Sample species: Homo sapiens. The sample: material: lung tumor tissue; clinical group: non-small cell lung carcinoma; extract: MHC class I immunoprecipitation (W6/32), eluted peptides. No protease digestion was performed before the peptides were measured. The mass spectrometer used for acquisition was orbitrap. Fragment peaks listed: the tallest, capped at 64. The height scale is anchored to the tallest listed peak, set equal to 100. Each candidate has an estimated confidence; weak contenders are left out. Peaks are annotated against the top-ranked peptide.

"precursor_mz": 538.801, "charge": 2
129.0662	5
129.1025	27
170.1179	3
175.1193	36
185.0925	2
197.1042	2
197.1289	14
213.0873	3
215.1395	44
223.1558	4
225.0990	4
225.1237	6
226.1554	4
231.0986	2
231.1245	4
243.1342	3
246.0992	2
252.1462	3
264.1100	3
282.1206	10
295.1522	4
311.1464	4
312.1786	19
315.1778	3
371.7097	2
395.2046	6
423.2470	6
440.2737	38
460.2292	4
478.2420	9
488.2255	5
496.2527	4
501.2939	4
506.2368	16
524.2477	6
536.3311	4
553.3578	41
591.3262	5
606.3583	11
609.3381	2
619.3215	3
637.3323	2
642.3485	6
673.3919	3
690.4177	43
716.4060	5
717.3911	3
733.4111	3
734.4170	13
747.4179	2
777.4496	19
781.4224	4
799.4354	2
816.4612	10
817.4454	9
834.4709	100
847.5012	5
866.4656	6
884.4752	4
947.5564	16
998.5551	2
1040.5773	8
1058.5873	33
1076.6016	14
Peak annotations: 175.12 y1, 197.10 internal SH-CO, 215.14 a2, 225.10 internal SH, 225.12 b2-H2O, 243.13 b2, 264.11 internal GSH-H2O, 282.12 internal GSH, 295.15 y2-NH3, 312.18 y2, 395.20 internal IGSH, 423.25 y3-NH3, 440.27 y3, 496.25 a5, 506.24 b5-H2O, 524.25 b5, 536.33 y4-NH3, 553.36 y4, 609.34 a6, 619.32 b6-H2O, 637.33 b6, 673.39 y5-NH3, 690.42 y5, 747.42 b7-H2O, 777.45 y6, 816.46 y7-H2O, 817.45 y7-NH3, 834.47 y7, 884.48 b8-H2O, 947.56 y8, 1076.60 p
Putative peptide: EIGSHIKHR
Confidence: 99%
Also possible: none close
Formula: C46H77N17O13; Matched intensity: 70%; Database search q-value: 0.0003; Protein: Talin-1 (TLN1, Q9Y490); Residues: 1911-1919